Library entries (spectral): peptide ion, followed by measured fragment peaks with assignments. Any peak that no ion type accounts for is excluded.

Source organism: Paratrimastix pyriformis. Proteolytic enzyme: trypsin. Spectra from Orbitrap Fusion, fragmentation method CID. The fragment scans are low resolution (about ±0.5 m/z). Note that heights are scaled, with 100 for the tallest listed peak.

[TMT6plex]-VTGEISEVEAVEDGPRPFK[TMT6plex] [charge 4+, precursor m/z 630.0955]
<peaks>
• {376.3, 30} "y1"
• {437.6, 25} "y5++"
• {465.9, 43} "y6++"
• {523.2, 77} "y2"
• {587.8, 100} "b9++ or y8++"
• {616.3, 10} "b4"
• {620.4, 9} "y3"
• {672.5, 50} "b11++"
• {729.5, 18} "b5"
• {737.7, 88} "y11++"
• {787.2, 21} "y12++"
• {945.7, 22} "b7"
</peaks>
Probability correct: 0.99

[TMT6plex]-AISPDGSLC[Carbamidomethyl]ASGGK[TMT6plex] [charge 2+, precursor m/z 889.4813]
<peaks>
• {273.4, 7} "a1"
• {301.3, 28} "b1"
• {376.5, 8} "y1"
• {414.3, 44} "b2"
• {490.3, 16} "y3"
• {501.6, 51} "b3"
• {577.2, 15} "y4"
• {578.4, 7} "y4 isotope"
• {648.3, 15} "y5"
• {683.2, 7} "y12++"
• {713.4, 100} "b5"
• {714.4, 56} "b5 isotope"
• {808.3, 12} "y6"
• {857.3, 14} "b7"
• {880.7, 13} "precursor-H2O++"
• {881.4, 17} "precursor-NH3++"
• {1065.6, 81} "y9"
• {1277.8, 30} "y11"
• {1364.9, 32} "y12"
• {1477.9, 8} "y13"
</peaks>
Probability correct: 0.99